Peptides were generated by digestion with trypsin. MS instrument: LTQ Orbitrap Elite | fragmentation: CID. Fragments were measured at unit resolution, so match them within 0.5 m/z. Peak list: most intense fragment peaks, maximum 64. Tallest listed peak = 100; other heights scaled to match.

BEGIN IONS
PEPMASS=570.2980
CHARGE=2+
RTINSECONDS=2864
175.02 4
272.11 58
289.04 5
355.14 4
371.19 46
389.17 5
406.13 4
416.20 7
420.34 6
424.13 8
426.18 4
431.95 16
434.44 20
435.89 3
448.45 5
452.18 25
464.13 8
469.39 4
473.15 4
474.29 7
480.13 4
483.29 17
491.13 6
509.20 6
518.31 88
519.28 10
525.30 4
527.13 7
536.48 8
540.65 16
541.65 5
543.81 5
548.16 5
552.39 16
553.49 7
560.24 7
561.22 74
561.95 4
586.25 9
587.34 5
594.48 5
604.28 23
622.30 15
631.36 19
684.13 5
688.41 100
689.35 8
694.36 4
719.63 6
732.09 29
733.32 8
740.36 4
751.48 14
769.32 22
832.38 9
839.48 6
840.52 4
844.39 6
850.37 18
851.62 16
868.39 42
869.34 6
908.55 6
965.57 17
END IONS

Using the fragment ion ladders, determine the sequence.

Precursor record: m/z 570.2980 | charge 2+ | neutral mass 1138.581 Da.

Reading from the C-terminal end, the y series starts at water plus a proton (19.018):
y2 272.11: +253.09 = a gap (could be P + R, in either order)
y3 371.19: +99.08 = V
y4 518.31: +147.12 = F
y5 631.36: +113.05 = L/I
y6 688.41: +57.05 = G
y8 908.55: +220.14 = a gap (could be G + Y, in either order)
y9 965.57: +57.02 = G
From the final y ion to the whole peptide (MH+): 174.02 = a gap (could be A + C, or S + S, in either order)

b series, N-terminal residue first, counted from a proton (1.007):
b ion 289.04: +288.03 = unidentified residues
b ion 452.18: +163.14 = Y
b ion 509.20: +57.02 = G
b ion 622.30: +113.10 = L/I
b ion 769.32: +147.02 = F
b ion 868.39: +99.07 = V
Delta (MH+ - H2O - last b): 253.19 = a gap (could be P + R, in either order)

The complement of y 908.55 lies 56.99 from b 289.04: G

These steps get as far as <174.02>GGYGLFV<253.09>, leaving the gaps open. I and L are not distinguished.

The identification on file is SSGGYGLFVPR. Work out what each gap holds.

174.02: SS, 174.064 by calculation
253.09: PR, 253.154 by calculation
Peptide mass: 1138.577 Da (calculated).

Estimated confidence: 0.99
Matched peaks:
- y2, 272.11
- b4, 289.04
- y3, 371.19
- b5, 452.18
- y9^2, 483.29
- b6-18, 491.13
- b6, 509.20
- y4, 518.31
- y4 iso1, 519.28
- prec-18^2, 561.22
- b7-18, 604.28
- b7, 622.30
- y5, 631.36
- y6, 688.41
- y6 iso1, 689.35
- b8, 769.32
- b9-18, 850.37
- b9, 868.39
- b9 iso1, 869.34
- y8, 908.55
- y9, 965.57